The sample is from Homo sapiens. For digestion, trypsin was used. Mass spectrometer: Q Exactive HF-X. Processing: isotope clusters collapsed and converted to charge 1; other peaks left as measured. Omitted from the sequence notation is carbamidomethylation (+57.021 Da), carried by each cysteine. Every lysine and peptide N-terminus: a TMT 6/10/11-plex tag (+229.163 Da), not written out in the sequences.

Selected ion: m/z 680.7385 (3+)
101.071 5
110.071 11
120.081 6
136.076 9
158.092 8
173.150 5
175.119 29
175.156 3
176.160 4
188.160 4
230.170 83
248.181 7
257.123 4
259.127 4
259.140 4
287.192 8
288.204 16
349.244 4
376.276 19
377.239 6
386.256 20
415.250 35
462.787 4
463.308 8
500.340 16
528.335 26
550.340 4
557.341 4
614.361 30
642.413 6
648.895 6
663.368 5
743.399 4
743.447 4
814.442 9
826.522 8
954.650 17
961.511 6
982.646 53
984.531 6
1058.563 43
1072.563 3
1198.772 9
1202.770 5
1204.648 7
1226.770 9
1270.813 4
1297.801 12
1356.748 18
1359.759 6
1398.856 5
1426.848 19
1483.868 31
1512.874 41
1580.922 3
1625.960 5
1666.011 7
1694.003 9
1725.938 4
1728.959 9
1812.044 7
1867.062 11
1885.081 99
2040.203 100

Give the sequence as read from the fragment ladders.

With m/z 680.7385 and charge 3+, the precursor has a neutral mass of 2039.194 Da.

Here is the y series, read from the C-terminus and starting from water plus a proton (19.018):
y1 175.119: +156.101 = R
y(n) 557.341: +382.222 = residues not identified by this step
y(n) 614.361: +57.020 = G
y(n) 743.399: +129.038 = E
y(n) 814.442: +71.043 = A
y(n) 961.511: +147.069 = F
y(n) 1058.563: +97.052 = P
y(n) 1512.874: +454.311 = maybe K(+229.16) + P; order not shown
y(n) 1625.960: +113.086 = L/I
Last y ion to MH+: 414.24 = maybe A + N, or G + Q, after taking off the terminal +229.16; order not shown

b series, read from the N-terminus, starting from a proton (1.007):
b1 287.192: +286.185 = G with the terminal +229.16
b2 415.250: +128.058 = Q
b3 528.335: +113.085 = L/I
b5 982.646: +454.311 = maybe K(+229.16) + P; order not shown
b7 1226.770: +244.124 = maybe F + P, or L/I + M; order not shown
b8 1297.801: +71.031 = A
b9 1426.848: +129.047 = E
b10 1483.868: +57.020 = G
b11 1580.922: +97.054 = P
b12 1694.003: +113.081 = L/I
Last b ion to whole peptide (MH+, less water): 328.19 = residues not identified by this step

Given the precursor mass, the b ion at 1694.003 and the y ion at 175.119 break bonds that are 172.09 apart: maybe A + T; order not shown

Reading, N- to C-terminus: GQL[454.311]PFAEGPL[172.09]R (unresolved stretches are given as masses). Leu and Ile weigh the same, so both are written L.

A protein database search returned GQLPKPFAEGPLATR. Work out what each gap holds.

Gap 454.311 -> PK[+229.1629] (454.311)
Gap 172.09 -> AT (172.085)
Peptide mass: 2039.193 Da (calculated).

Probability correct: 0.99
Marked peaks:
ion	m/z
precursor	2040.203
cleaved tag	230.170
b5	982.646
y10	1058.563
y12	1512.874
b2	415.250
b10	1483.868
y6	614.361
y1	175.119
b3	528.335
b9	1426.848
a5	954.650
a3	500.340
b8	1297.801
b7	1226.770
b12	1694.003
y8	814.442
a7	1198.772
y1-NH3	158.092
b1	287.192
a12	1666.011
imm(F)	120.081
y9	961.511
y13	1625.960
a9	1398.856
imm(Q)	101.071
y2-NH3	259.140
y5	557.341
y7	743.399
b11	1580.922